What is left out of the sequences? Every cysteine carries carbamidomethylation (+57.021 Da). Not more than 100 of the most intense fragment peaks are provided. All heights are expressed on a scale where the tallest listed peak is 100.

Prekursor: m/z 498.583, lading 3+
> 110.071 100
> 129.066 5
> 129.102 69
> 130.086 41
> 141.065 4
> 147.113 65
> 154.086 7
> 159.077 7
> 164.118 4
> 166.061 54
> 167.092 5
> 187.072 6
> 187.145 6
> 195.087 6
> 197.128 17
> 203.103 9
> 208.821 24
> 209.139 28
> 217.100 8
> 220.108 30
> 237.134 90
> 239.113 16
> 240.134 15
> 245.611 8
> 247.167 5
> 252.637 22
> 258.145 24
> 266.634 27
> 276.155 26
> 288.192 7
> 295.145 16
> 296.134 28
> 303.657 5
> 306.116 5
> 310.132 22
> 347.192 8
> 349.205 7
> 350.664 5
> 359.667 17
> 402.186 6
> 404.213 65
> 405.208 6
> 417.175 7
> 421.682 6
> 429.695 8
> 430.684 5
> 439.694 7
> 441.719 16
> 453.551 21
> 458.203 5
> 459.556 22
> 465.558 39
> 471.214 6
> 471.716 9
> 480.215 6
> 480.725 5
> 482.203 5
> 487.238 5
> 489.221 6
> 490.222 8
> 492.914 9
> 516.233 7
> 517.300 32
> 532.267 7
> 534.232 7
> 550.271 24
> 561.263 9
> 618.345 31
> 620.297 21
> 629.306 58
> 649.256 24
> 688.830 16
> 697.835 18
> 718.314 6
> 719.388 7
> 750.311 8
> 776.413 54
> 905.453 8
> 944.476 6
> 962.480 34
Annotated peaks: 110.071 H immonium | 129.066 internal GA | 129.102 y(1)-H2O | 130.086 y(1)-NH3 | 141.065 internal TG-H2O | 147.113 y(1) | 159.077 internal TG | 167.092 internal GH-CO | 187.072 internal GE | 195.087 internal GH | 203.103 internal TT | 209.139 a(2) | 237.134 b(2) | 239.113 internal HT | 258.145 y(2)-H2O | 266.634 b(5)++ | 276.155 y(2) | 295.145 b(6)++ | 296.134 internal HTG | 347.192 y(3) | 350.664 b(7)-H2O++ | 359.667 b(7)++ | 404.213 y(4) | 429.695 b(9)-H2O++ | 465.558 y(14)+++ | 480.215 b(10)-H2O++ | 489.221 b(10)++ | 517.300 y(5) | 532.267 b(5) | 550.271 y(11)++ | 618.345 y(6) | 620.297 y(13)-H2O++ | 629.306 y(13)++ | 688.830 y(14)-H2O++ | 697.835 y(14)++ | 719.388 y(7) | 776.413 y(8) | 905.453 y(9) | 962.480 y(10)
Top hit: VHTGHGEGTTIGAEK
Probability correct: 0.99
Chemical formula: C62H100N20O23; Intensity explained: 69%; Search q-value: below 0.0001; Protein match: Beta-lactamase class B (RAM_41450, A0A9R0P5S5); Position in protein: 184-198; Organism: Amycolatopsis mediterranei; Precursor neutral mass: 1492.727 Da; Residues whose order the peaks leave open: T3-G4

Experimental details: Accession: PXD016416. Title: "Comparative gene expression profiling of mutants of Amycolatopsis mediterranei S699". This sample is of Amycolatopsis mediterranei S699 origin. The protease used was trypsin. Run on Q Exactive.